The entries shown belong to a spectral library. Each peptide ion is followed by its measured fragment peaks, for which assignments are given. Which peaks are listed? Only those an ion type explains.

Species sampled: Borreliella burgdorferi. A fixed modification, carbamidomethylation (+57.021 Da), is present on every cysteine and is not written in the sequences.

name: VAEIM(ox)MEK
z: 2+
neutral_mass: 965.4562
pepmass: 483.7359
mz: [84.081, 86.097, 102.055, 104.053, 129.103, 130.087, 143.118, 147.113, 171.113, 243.135, 258.145, 407.197, 490.234, 554.233, 603.319, 667.317, 732.362, 778.349, 796.359, 803.399, 867.397]
intensity: [280, 366, 79, 177, 999, 129, 548, 202, 310, 85, 73, 116, 89, 138, 89, 188, 271, 64, 370, 331, 408]
assignment: ["imm(K-NH3)", "imm(L/I)", "imm(E)", "imm(M)", "y1-H2O", "y1-NH3", "a2", "y1", "b2", "internal-EI", "y2-H2O", "y3", "y4-CH4SO", "y4", "y5-CH4SO", "y5", "y6-CH4SO", "y6-H2O", "y6", "y7-CH4SO", "y7"]
P(correct): 0.90
Could also be: VAEIMM(ox)EK (0.10)

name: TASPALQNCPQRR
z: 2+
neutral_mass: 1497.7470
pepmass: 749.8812
mz: [112.087, 145.097, 169.097, 173.092, 175.119, 256.129, 260.124, 410.239, 428.214, 523.287, 539.306, 556.334, 611.810, 620.323, 655.325, 663.840, 740.876, 741.372, 813.379, 830.405, 941.437, 958.466, 1054.521, 1071.548, 1125.560, 1222.612, 1239.642, 1296.647, 1309.645, 1324.643]
intensity: [128, 238, 197, 417, 568, 171, 156, 122, 144, 106, 354, 107, 910, 999, 297, 585, 446, 678, 536, 114, 763, 128, 466, 103, 320, 568, 116, 98, 201, 382]
assignment: ["imm(R-NH3)", "a2", "internal-PA", "b2", "y1", "internal-ASP", "b3", "internal-PALQ", "b5", "b6-H2O", "y4-NH3", "y4", "y10-NH3++", "y10++", "y11-NH3++", "y11++", "parent-H2O++", "parent-NH3++", "y6-NH3", "y6", "y7-NH3", "y7", "y8-NH3", "y8", "y9-NH3", "y10-NH3", "y10", "a12", "y11-NH3", "b12"]
P(correct): 0.99